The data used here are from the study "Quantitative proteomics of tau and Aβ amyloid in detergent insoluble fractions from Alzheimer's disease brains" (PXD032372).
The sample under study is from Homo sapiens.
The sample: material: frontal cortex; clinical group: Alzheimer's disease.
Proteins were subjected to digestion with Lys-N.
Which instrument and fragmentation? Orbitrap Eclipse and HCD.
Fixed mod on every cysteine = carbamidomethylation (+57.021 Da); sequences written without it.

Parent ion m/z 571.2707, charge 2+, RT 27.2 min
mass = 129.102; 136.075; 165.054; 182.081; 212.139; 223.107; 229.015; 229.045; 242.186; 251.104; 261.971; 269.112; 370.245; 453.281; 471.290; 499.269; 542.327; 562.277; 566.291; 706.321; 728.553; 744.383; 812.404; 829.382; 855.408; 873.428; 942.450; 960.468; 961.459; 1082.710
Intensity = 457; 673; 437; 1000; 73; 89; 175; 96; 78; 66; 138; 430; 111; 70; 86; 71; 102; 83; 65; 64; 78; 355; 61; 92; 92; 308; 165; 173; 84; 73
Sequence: KLQTASDESY [very strong, 99%]
Formula: C48H76N12O20; Calculated mass: 1140.5299 Da; Matched intensity: 62%; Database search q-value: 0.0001; From protein: Spectrin alpha chain, non-erythrocytic 1 (SPTAN1, Q13813); Position in protein: 1570-1579; Measured neutral mass: 1140.527 Da; Order taken from the database: K1-L2, S6-D7
Matched peaks: 136.08 [Imm-Y], 182.08 [y1], 242.19 [b2], 251.10 [y2-18], 269.11 [y2], 370.25 [b3], 453.28 [b4-18], 471.29 [b4], 542.33 [b5], 744.38 [b7], 873.43 [b8], 942.45 [b9-18], 960.47 [b9]